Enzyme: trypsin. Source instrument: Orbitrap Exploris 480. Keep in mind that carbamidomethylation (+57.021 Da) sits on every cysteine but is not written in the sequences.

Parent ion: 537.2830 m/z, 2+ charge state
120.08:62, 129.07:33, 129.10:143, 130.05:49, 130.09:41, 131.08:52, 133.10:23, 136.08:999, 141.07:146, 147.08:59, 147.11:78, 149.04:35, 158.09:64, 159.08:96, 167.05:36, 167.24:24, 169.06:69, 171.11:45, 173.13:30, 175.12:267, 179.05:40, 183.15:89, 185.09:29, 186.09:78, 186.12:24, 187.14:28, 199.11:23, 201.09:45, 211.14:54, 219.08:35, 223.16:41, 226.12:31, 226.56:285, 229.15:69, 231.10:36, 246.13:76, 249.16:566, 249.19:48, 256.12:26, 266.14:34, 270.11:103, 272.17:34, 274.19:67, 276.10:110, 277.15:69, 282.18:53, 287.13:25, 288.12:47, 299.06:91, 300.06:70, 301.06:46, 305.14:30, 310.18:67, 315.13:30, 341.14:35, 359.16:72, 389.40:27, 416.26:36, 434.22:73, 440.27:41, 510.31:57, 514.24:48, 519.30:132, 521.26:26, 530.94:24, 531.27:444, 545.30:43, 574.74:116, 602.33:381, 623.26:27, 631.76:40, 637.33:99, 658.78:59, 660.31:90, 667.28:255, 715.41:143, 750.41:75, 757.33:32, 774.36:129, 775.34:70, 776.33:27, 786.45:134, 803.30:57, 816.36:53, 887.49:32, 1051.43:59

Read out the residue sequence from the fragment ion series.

Precursor neutral mass is 1072.551 Da (m/z 537.2830, charge state 2+).

y fragments, read from the C-terminus, starting with one water and one proton (19.018):
y1 175.12: +156.10 = R
y2 274.19: +99.07 = V
y4 416.26: +142.07 = maybe A + A
y5 545.30: +129.04 = E
y6 602.33: +57.03 = G
y7 715.41: +113.08 = L/I
y8 786.45: +71.04 = A
Subtract the last y ion from the whole peptide (MH+): 287.11 = a gap that could be T + W

b series (read from the N-terminus; start 1.007, a proton):
b2 159.08: +158.07 = a gap that could be A + S, or G + T
b3 288.12: +129.04 = E
b4 359.16: +71.04 = A

These steps get as far as <158.07>EALGE<142.07>VR, leaving the gaps open. L stands for leucine or isoleucine, which have the same mass.

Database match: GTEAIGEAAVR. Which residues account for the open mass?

158.07 = GT (calculated 158.069)
142.07 = AA (calculated 142.074)
Its calculated mass is 1072.551 Da, and the precursor gives 1072.551.

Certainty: 99%
Identified fragments: a2 at 131.08, b2-H2O at 141.07, y1-NH3 at 158.09, b2 at 159.08, y1 at 175.12, b3-H2O at 270.11, y2 at 274.19, b3 at 288.12, b4-H2O at 341.14, b4 at 359.16, y4 at 416.26, y5 at 545.30, y6 at 602.33, y7 at 715.41, y8 at 786.45